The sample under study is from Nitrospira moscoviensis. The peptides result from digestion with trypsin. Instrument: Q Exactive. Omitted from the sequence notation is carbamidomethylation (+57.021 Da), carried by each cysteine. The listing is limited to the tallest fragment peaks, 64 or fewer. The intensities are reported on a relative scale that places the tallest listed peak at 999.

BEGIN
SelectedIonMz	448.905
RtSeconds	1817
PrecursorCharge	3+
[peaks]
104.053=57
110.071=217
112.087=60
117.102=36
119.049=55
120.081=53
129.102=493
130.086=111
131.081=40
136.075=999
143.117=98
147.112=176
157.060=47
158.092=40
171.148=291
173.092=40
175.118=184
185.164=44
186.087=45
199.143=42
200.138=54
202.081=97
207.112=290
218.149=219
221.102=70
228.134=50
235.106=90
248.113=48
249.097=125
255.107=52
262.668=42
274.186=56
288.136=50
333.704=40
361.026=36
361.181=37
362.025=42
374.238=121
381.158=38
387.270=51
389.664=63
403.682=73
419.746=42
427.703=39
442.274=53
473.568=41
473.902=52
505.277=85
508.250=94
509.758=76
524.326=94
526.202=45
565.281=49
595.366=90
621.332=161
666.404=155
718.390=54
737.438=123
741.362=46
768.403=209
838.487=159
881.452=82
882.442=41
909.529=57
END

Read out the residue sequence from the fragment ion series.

The uncharged mass of the precursor at m/z 448.905 (3+) is 1343.693 Da.

We read the y series from the C-terminus, starting from water plus a proton (19.018):
y1 175.118: +156.100 = R
y2 274.186: +99.068 = V
y3 387.270: +113.084 = L/I
y4 524.326: +137.056 = H
y5 595.366: +71.040 = A
y6 666.404: +71.038 = A
y7 737.438: +71.034 = A
y8 838.487: +101.049 = T
y9 909.529: +71.042 = A
End of the y ladder to MH+: 435.17 = residues not identified by this step

Partial sequence: <gap 435.17>ATAAAHLVR. I and L are not distinguished.

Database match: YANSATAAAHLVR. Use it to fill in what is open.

Gap 435.17 -> YANS (435.175)
Peptide mass: 1343.695 Da (calculated).

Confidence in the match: 99%
Assignments: {"Imm-H": 110.071, "Imm-R-NH3": 112.087, "Imm-Y": 136.075, "y1-NH3": 158.092, "internal-AT": 173.092, "y1": 175.118, "internal-AN": 186.087, "internal-NS": 202.081, "a2": 207.112, "b2": 235.106, "y4^2": 262.668, "y2": 274.186, "y6^2": 333.704, "y3": 387.270, "y8^2": 419.746, "y4": 524.326, "y5": 595.366, "y6": 666.404, "y7": 737.438, "y8": 838.487, "y9": 909.529}
Apparently also in the isolation window: VVQHYNVMGVAK (3+, m/z 448.91): y1 147.112, b2 199.143, y2 218.149, y4 374.238, y5 505.277, y7 718.390, b6 741.362, y8 881.452